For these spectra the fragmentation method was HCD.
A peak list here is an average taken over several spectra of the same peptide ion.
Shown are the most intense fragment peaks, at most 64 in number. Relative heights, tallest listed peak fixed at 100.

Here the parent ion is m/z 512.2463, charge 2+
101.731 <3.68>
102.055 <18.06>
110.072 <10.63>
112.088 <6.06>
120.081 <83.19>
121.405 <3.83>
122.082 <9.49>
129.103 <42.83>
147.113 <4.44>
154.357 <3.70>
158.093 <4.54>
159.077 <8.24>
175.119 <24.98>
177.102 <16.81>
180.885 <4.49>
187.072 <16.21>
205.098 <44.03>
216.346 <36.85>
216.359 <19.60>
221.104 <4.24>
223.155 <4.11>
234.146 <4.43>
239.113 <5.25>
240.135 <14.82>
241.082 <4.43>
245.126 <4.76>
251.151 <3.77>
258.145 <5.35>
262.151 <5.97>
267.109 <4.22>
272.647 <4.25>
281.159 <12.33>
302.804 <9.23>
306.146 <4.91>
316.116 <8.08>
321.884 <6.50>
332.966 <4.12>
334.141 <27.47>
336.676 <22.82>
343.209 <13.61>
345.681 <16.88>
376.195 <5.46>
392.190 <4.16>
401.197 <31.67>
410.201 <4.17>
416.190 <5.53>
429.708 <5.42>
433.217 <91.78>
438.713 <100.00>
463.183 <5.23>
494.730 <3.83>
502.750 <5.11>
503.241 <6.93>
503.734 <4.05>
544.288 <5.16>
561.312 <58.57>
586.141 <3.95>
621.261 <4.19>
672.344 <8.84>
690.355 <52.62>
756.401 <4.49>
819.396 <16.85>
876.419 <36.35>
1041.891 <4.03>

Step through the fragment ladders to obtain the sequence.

The neutral mass calculated from the precursor m/z 512.2463 and charge 2+ is 1022.478 Da.

Beginning at water plus a proton (19.018), read the y ions from the C-terminus:
y1 175.119: +156.101 = R
y2 262.151: +87.032 = S
y3 376.195: +114.044 = N
y4 433.217: +57.022 = G
y5 561.312: +128.095 = K
y6 690.355: +129.043 = E
y7 819.396: +129.041 = E
y8 876.419: +57.023 = G
Interval from the last y ion to the full peptide (MH+): 147.07 = F

b series, N-terminal residue first, counted from a proton (1.007):
b2 205.098: +204.091 = a gap (could be F + G, in either order)
b3 334.141: +129.043 = E
b4 463.183: +129.042 = E

This spectrum was matched to FGEEKGNSR, which has a computed mass of 1022.478 Da.

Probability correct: 0.99
Matched peaks: immonium E at 102.055, immonium R-NH3 at 112.088, immonium F at 120.081, y1-NH3 at 158.093, int(GE-CO) at 159.077, y1 at 175.119, a2 at 177.102, int(GE) at 187.072, b2 at 205.098, int(EK-H2O) at 240.135, y2-NH3 at 245.126, int(EK) at 258.145, y2 at 262.151, y5-NH3 2+ at 272.647, y5 2+ at 281.159, a3 at 306.146, int(GEE) at 316.116, b3 at 334.141, y6-H2O 2+ at 336.676, y6 2+ at 345.681, y3 at 376.195, y7-H2O 2+ at 401.197, y7 2+ at 410.201, y4-NH3 at 416.190, y8-H2O 2+ at 429.708, y4 at 433.217, y8 2+ at 438.713, b4 at 463.183, parent-H2O 2+ at 503.241, parent-NH3 2+ at 503.734, y5-NH3 at 544.288, y5 at 561.312, y6-H2O at 672.344, y6 at 690.355, y7 at 819.396, y8 at 876.419